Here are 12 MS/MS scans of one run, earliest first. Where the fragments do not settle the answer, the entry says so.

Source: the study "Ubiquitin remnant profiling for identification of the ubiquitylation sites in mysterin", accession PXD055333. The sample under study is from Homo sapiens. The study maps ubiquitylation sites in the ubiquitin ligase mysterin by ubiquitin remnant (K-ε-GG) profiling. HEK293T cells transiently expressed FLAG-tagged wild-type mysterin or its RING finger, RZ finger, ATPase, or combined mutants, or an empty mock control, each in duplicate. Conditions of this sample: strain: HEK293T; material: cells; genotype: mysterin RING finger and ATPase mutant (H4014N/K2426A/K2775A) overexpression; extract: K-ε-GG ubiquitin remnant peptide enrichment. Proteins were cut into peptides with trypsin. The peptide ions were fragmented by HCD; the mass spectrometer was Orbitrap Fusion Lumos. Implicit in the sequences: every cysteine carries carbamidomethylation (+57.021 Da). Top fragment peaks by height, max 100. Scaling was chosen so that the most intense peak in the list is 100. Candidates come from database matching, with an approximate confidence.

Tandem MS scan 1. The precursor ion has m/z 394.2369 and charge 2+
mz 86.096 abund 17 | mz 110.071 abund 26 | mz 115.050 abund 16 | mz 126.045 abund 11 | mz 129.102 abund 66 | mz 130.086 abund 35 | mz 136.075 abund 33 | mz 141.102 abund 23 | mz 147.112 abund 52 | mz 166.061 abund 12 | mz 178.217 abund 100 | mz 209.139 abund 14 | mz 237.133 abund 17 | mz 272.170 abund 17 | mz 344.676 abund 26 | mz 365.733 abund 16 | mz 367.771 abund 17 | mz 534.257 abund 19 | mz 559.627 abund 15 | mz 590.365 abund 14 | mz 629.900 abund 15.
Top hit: none found
Measured neutral mass: 786.459 Da

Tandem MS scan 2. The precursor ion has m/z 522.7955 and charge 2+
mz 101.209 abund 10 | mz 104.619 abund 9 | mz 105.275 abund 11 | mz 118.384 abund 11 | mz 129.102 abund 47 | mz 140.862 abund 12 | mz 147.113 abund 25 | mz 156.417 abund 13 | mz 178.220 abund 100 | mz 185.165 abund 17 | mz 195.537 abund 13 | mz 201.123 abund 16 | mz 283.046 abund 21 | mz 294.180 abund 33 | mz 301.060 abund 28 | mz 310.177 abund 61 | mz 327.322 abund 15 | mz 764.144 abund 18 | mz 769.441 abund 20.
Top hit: no reliable match
Measured neutral mass: 1043.576 Da

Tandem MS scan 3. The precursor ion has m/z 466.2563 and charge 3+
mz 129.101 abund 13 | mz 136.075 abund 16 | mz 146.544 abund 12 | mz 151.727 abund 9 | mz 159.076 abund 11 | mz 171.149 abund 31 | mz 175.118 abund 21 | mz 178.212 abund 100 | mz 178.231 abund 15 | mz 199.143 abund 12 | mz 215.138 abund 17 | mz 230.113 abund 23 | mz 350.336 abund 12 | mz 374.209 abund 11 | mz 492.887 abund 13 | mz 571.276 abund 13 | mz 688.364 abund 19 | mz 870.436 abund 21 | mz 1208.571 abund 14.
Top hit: unassigned
Measured neutral mass: 1395.747 Da

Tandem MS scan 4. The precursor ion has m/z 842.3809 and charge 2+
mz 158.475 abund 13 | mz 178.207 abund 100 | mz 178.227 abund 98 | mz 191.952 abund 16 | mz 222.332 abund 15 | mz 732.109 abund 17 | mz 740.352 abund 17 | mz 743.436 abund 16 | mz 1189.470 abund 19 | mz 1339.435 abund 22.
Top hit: EYEAEQPPFPEGYK
Certainty: 50%
Alternatives: something unlisted (prob. 50%)
Measured neutral mass: 1682.747 Da
Explained peaks: 740.352 y6

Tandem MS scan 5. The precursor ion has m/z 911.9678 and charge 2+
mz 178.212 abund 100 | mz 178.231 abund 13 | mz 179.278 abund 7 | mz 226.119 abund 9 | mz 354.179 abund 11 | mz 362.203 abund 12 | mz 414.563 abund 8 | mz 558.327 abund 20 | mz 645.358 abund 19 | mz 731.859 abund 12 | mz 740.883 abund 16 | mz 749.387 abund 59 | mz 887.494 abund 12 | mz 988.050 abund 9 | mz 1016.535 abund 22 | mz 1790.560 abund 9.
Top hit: [-17.0265]-QITPQQQEK[+114.0429]SPVNTK
Certainty: 90%
Backbone bonds with an ion: 6 of 14 | Protein: DNA-dependent protein kinase catalytic subunit (PRKDC, P78527) | Measured neutral mass: 1821.921 Da
Explained peaks: 362.203 y3, 558.327 y5, 645.358 y6, 887.494 y7, 1016.535 y8, 749.387 y12^2+, 226.119 PQ internal, 354.179 PQQ internal

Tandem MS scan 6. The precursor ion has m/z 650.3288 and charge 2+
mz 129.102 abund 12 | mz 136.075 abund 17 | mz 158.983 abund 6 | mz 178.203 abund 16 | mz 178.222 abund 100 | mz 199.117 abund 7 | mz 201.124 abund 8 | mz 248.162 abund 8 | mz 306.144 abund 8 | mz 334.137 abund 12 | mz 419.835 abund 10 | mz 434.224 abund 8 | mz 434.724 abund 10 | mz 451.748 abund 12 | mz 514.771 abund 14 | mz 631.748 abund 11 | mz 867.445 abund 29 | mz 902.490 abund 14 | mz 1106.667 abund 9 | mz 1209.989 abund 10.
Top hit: unidentified
Measured neutral mass: 1298.643 Da

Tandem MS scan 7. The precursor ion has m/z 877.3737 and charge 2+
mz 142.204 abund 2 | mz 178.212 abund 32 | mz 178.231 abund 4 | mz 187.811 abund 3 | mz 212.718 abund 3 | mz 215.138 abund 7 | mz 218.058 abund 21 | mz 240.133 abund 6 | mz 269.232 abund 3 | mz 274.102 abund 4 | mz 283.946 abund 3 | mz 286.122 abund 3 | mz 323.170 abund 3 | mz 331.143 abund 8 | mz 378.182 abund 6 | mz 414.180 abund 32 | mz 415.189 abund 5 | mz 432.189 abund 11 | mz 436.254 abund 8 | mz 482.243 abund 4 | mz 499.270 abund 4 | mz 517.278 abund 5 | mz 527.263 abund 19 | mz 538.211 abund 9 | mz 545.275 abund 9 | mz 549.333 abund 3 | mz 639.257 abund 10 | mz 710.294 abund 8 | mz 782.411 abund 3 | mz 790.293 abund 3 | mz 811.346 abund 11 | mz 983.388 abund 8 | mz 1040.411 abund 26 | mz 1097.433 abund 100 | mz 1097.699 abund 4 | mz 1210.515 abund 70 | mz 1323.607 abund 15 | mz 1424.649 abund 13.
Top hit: not identified
Measured neutral mass: 1752.733 Da
Seems to contain ions of: GCITIIGGGDTATCCAK (2+, m/z 877.90): 218.058 b2, 331.143 b3, 378.182 y3, 432.189 b4, 538.211 y4, 545.275 b5, 639.257 y5, 710.294 y6, 811.346 y7, 983.388 y9, 1040.411 y10, 1097.433 y11, 1210.515 y12, 1323.607 y13, 1424.649 y14

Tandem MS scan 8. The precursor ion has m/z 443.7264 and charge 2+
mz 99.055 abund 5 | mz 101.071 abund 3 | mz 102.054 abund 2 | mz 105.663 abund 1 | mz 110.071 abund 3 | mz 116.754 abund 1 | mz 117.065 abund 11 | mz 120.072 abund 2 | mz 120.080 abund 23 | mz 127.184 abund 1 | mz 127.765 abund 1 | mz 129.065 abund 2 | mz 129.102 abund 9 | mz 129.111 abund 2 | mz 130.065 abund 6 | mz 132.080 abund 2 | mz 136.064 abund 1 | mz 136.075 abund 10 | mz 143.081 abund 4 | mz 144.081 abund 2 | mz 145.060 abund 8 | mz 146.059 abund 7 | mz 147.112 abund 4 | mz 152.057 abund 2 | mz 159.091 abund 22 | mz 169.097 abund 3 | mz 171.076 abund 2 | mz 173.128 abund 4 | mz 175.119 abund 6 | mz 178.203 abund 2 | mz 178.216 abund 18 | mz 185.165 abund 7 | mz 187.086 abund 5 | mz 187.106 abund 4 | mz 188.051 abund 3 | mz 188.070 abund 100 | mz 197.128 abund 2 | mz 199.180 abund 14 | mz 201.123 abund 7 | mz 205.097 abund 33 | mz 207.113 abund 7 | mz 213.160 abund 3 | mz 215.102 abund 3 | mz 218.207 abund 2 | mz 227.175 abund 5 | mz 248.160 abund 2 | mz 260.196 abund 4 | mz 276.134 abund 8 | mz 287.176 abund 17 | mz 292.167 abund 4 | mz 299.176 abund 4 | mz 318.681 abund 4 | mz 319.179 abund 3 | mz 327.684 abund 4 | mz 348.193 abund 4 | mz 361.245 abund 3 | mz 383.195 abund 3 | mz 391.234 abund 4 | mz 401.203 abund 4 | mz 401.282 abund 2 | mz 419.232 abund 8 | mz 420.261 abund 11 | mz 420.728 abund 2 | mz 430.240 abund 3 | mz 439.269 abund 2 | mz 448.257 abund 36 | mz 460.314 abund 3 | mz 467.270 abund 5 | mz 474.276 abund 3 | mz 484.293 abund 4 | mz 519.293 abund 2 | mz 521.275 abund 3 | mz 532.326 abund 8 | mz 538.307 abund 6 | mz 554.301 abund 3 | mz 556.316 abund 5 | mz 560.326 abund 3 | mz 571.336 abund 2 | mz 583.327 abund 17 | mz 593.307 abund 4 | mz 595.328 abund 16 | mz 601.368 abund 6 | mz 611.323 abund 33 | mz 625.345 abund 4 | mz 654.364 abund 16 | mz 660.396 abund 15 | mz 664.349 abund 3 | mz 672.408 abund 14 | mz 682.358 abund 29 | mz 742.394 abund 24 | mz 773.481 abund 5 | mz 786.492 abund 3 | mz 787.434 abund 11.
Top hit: no peptide assigned
Measured neutral mass: 885.438 Da

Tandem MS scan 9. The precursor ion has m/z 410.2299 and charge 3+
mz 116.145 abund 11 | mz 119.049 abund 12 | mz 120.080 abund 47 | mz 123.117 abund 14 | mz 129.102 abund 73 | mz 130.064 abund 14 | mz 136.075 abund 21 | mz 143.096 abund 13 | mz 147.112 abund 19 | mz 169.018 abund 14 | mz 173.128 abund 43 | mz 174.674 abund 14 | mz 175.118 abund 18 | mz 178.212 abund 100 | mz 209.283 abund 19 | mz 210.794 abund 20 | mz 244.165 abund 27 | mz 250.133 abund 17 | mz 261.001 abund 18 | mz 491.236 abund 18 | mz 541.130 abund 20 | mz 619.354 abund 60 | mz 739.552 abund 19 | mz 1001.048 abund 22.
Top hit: no peptide assigned
Measured neutral mass: 1227.668 Da

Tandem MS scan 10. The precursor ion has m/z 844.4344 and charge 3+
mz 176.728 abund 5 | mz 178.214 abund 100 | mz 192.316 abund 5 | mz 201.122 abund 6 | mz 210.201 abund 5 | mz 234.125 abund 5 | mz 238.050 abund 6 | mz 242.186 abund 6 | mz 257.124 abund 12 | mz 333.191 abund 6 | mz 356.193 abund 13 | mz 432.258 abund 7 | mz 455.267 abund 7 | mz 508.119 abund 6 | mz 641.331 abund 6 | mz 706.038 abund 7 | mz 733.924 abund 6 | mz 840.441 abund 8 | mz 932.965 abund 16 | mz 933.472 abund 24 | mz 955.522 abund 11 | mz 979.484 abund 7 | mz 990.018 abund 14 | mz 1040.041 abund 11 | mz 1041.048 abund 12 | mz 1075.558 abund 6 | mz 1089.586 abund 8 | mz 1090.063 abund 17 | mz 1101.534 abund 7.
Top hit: no reliable match
Measured neutral mass: 2530.281 Da

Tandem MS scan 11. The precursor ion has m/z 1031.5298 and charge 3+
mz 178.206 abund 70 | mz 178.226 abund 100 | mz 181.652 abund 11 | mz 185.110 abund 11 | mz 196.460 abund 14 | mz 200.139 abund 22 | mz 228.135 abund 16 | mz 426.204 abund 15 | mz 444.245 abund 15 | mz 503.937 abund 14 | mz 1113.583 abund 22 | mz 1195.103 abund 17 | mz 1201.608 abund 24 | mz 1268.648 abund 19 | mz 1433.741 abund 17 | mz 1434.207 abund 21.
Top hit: NISELFYYAQK[+114.0429]AVLHPTAPLYDPEAK
Certainty: 60%
Alternatives: something unlisted (prob. 40%)
Measured neutral mass: 3091.568 Da
Explained peaks: 444.245 y4, 1201.608 y11, 1113.583 y19^2+, 1195.103 y20^2+, 1268.648 y21^2+, 228.135 b2, 1433.741 y13-18, 426.204 b4-18, 200.139 a2

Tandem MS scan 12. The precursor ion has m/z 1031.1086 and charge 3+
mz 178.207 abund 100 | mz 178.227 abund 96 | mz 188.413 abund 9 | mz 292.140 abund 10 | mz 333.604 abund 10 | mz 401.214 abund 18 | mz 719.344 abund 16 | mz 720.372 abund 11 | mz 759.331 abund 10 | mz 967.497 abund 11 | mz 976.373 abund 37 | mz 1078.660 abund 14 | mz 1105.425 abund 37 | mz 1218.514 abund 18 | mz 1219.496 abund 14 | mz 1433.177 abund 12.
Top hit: [-17.0265]-QFK[+114.0429]FAPEMDDYVGTFLEGCQDDPER
Certainty: 90%
Backbone bonds with an ion: 6 of 24 | Protein: Myb-binding protein 1A (MYBBP1A, Q9BQG0) | Measured neutral mass: 3090.304 Da
Explained peaks: 401.214 y3, 759.331 y6, 976.373 y8, 1105.425 y9, 1218.514 y10, 719.344 b5